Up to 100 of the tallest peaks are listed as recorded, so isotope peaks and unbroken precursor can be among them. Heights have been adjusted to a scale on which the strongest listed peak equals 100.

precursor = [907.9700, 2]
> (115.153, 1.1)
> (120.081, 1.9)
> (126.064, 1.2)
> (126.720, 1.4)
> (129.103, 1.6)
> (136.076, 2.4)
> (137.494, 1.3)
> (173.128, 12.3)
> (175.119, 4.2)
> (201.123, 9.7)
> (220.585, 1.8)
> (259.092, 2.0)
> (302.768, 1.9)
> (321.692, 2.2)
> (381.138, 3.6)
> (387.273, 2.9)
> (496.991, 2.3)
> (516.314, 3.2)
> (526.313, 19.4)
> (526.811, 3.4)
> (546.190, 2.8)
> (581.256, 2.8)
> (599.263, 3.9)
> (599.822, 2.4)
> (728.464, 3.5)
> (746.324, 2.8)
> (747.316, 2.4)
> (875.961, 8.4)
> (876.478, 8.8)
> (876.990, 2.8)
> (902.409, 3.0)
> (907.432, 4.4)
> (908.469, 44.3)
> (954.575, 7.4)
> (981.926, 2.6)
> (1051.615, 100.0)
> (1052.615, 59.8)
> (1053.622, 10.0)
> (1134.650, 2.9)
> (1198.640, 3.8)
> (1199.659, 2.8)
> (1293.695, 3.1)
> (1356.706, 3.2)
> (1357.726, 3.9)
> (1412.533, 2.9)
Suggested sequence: SIEEGTM[Oxidation]PPELVEVIR
Confidence: 0.90
Calculated mass: 1813.9132 Da; Matched intensity: 70%; Cleavages seen: 9 of 15; Protein: Guanine nucleotide-binding protein G(t) subunit alpha-2 (GNAT2, P19087); Protein positions: 113-128; Taxon: Homo sapiens
Identified fragments:
  175.119 y1
  387.273 y3
  516.314 y4
  728.464 y6
  954.575 y8
  1051.615 y9
  526.313 y9 2+
  1198.640 y10
  599.822 y10 2+
  1356.706 y12
  201.123 b2
  1134.650 y10-CH4SO
  599.263 b6-H2O
  173.128 a2
  875.961 prec-CH4SO 2+
  259.092 int EE
  526.811 y9 2+ isotope
  1052.615 y9 isotope
  1053.622 y9 2nd isotope

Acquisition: In terms of species, the sample is from Homo sapiens. Fragmentation type: HCD.